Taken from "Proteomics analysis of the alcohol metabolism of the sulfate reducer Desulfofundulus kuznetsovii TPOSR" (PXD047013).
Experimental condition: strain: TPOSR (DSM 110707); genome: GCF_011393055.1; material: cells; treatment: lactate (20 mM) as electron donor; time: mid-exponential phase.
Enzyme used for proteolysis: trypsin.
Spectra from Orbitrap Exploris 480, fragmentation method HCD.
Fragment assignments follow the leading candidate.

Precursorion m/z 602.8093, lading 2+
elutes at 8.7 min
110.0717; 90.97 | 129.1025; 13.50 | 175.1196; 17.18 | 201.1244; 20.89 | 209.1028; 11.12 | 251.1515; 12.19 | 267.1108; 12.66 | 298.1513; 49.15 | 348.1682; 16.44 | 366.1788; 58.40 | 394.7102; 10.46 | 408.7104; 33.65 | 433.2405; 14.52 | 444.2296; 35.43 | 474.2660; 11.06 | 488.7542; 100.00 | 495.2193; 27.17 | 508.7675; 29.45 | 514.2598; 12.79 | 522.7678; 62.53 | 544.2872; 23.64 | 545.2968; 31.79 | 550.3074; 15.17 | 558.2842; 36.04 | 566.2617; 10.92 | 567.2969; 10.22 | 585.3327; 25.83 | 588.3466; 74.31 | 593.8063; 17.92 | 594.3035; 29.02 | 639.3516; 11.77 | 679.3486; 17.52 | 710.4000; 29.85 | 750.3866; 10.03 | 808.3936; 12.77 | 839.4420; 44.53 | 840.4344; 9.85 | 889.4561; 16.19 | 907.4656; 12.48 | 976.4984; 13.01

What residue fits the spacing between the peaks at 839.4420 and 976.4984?
The spacing comes out at 137.0564. That corresponds to histidine (H), residue mass 137.0589.

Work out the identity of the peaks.
298.1513 is y(3) | 639.3516 is y(6) | 710.4000 is y(7) | 839.4420 is y(8) | 976.4984 is y(9) | 488.7542 is y(9)(2+) | 545.2968 is y(10)(2+) | 366.1788 is b(3) | 495.2193 is b(4) | 566.2617 is b(5) | 808.3936 is b(7) | 907.4656 is b(8) | 522.7678 is b(9)(2+) | 558.2842 is b(10)(2+) | 348.1682 is b(3)-18 | 889.4561 is b(8)-18 | 514.2598 is b(9)-17(2+) | 201.1244 is a(2) | 593.8063 is prec-18(2+) | 594.3035 is prec-17(2+) | 209.1028 is internal HA | 251.1515 is internal LH | 267.1108 is internal HE | 110.0717 is Imm-H

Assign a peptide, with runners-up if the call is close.
1. DLHEANKVHAA	99%

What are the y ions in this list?
y3, y6, y7, y8, y9 and y10.

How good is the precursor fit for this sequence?
The calculated value is m/z 602.8071, and the resulting error is +3.7 ppm.